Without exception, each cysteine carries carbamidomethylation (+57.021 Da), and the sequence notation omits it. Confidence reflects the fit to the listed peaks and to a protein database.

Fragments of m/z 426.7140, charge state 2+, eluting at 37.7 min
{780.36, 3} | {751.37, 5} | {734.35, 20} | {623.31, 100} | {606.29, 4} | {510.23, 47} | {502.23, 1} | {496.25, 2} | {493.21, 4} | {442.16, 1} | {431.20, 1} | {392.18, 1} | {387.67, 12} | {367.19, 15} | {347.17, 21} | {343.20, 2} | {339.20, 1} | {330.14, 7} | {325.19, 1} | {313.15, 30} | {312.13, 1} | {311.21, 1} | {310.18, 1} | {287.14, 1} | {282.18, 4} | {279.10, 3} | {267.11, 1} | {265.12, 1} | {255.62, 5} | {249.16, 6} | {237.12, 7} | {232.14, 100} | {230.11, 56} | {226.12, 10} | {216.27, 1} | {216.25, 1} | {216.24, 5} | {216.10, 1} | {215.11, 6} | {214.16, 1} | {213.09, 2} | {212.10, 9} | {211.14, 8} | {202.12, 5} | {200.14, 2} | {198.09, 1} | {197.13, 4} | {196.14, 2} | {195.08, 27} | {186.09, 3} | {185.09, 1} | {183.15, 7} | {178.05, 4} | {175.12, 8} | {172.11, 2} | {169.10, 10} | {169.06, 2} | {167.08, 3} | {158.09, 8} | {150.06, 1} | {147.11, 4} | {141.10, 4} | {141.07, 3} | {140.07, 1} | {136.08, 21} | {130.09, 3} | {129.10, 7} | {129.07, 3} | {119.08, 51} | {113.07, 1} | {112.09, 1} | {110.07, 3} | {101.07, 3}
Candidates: {"TQLYDGR": 0.99}
Mods: none; Elemental formula: C36H57N11O13; Calculated monoisotopic mass: 851.4137 Da; Cleavages seen: 6 of 6; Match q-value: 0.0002; Stretches of unproven order: none
Peak identities:
| m/z | ion |
|---|---|
| 175.12 | y1 |
| 232.14 | y2 |
| 347.17 | y3 |
| 510.23 | y4 |
| 255.62 | y4++ |
| 623.31 | y5 |
| 751.37 | y6 |
| 230.11 | b2 |
| 343.20 | b3 |
| 158.09 | y1-NH3 |
| 215.11 | y2-NH3 |
| 330.14 | y3-NH3 |
| 493.21 | y4-NH3 |
| 606.29 | y5-NH3 |
| 734.35 | y6-NH3 |
| 367.19 | y6-H2O++ |
| 212.10 | b2-H2O |
| 213.09 | b2-NH3 |
| 325.19 | b3-H2O |
| 202.12 | a2 |
| 279.10 | internal YD |
| 392.18 | internal LYD |
| 101.07 | imm(Q) |
| 112.09 | imm(R-NH3) |
| 136.08 | imm(Y) |

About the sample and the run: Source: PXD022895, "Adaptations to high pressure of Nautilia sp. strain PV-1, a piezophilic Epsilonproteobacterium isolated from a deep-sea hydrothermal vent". Organism of origin: Nautilia sp. PV-1. The sample was digested using trypsin. Mass spectrometer used: Q Exactive HF.